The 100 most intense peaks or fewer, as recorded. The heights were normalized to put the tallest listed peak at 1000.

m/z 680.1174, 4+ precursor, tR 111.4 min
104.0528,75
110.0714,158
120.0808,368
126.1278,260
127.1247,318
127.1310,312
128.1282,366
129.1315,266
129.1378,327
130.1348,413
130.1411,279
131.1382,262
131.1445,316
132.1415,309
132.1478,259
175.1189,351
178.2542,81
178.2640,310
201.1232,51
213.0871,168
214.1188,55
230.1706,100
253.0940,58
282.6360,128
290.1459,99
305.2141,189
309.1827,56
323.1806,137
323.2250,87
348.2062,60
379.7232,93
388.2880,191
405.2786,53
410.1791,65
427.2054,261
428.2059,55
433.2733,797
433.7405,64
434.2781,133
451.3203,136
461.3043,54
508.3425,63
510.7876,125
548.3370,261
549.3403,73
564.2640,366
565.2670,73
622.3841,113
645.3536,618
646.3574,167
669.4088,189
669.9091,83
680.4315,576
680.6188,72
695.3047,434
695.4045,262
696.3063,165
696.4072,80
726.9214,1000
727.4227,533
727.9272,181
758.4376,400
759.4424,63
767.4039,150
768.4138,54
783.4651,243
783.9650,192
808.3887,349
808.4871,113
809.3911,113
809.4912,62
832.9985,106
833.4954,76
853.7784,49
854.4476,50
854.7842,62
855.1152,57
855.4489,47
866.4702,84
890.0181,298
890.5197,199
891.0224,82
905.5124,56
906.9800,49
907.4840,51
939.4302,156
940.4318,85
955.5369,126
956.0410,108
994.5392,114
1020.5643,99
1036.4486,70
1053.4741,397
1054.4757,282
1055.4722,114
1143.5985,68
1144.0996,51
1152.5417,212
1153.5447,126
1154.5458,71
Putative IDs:
#1 (tmtpro)-QPDLFK(tmtpro)DIVNMLMHHDR	0.99
Monoisotopic mass: 2716.4438 Da
Precursor error: -1.2 ppm
Matched intensity: 83%
Bonds covered: 15 of 16
Peak identities: 175.1189 is y_1, 290.1459 is y_2, 427.2054 is y_3, 564.2640 is y_4, 282.6360 is y_4^2, 695.3047 is y_5, 808.3887 is y_6, 939.4302 is y_7, 1053.4741 is y_8, 1152.5417 is y_9, 906.9800 is y_12^2, 433.2733 is b_1, 645.3536 is b_3, 758.4376 is b_4, 905.5124 is b_5, 669.4088 is b_6^2, 726.9214 is b_7^2, 783.4651 is b_8^2, 832.9985 is b_9^2, 890.0181 is b_10^2, 955.5369 is b_11^2, 410.1791 is y_3-NH3, 1036.4486 is y_8-NH3, 405.2786 is a_1, 213.0871 is int PD, 214.1188 is int VN, 253.0940 is int HD, 548.3370 is int K(tmtpro)D, 695.4045 is int FK(tmtpro)D, 808.4871 is int DLFK(tmtpro), 1020.5643 is int PDLFK(tmtpro)D, 104.0528 is immonium M, 110.0714 is immonium H, 120.0808 is immonium F, 305.2141 is tag ion, 126.1278 is reporter ion, 127.1247 is reporter ion, 127.1310 is reporter ion, 128.1282 is reporter ion, 129.1315 is reporter ion, 129.1378 is reporter ion, 130.1348 is reporter ion, 130.1411 is reporter ion, 131.1382 is reporter ion, 131.1445 is reporter ion, 132.1415 is reporter ion, 132.1478 is reporter ion, 428.2059 is y_3 13C, 434.2781 is b_1 13C, 549.3403 is int K(tmtpro)D 13C, 565.2670 is y_4 13C, 646.3574 is b_3 13C, 669.9091 is b_6^2 13C, 696.3063 is y_5 13C, 696.4072 is int FK(tmtpro)D 13C, 727.4227 is b_7^2 13C, 727.9272 is b_7^2 13C2, 759.4424 is b_4 13C, 783.9650 is b_8^2 13C, 809.3911 is y_6 13C, 809.4912 is int DLFK(tmtpro) 13C, 833.4954 is b_9^2 13C, 890.5197 is b_10^2 13C, 891.0224 is b_10^2 13C2, 907.4840 is y_12^2 13C, 940.4318 is y_7 13C, 956.0410 is b_11^2 13C, 1054.4757 is y_8 13C, 1055.4722 is y_8 13C2, 1153.5447 is y_9 13C, 1154.5458 is y_9 13C2

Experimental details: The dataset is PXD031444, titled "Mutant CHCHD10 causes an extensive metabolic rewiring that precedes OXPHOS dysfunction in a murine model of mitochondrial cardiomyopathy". Species sampled: Mus musculus. Conditions of this sample: material: heart. Protease for the digest: trypsin. Acquisition details: instrument Orbitrap Fusion Lumos, fragmentation HCD.